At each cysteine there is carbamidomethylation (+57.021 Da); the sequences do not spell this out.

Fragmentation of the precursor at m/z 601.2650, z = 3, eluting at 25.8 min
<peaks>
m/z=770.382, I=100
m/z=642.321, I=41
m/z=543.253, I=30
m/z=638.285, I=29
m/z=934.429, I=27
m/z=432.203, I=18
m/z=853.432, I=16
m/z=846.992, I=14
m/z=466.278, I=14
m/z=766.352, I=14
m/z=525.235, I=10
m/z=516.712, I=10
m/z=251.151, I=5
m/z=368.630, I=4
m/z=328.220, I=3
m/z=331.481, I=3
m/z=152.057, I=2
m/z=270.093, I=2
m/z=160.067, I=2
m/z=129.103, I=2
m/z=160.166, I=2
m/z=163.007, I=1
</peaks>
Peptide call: RPSDSVQPAQHS[Phospho]PCR - probable
Precursor mass error: +0.3 ppm; Share of listed intensity explained: 74%; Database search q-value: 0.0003; Protein: Rhotekin (Rtkn, Q8C6B2); Location: 104-118; Species: Mus musculus; Precursor neutral mass: 1800.773 Da; Residues the ladder does not order: R1-S5, P8-Q10, H11-S12, P13-R15
Peak labels:
432.20 → y3+
368.63 → y5++
516.71 → y8++
543.25 → b5+
642.32 → b6+
770.38 → b7+
638.29 → y5-H3PO4+
934.43 → y8-H3PO4+

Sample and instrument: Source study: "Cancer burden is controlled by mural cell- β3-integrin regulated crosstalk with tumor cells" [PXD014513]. Sample species: Mus musculus. Peptides were produced with trypsin as the protease. Spectra from Q Exactive Plus.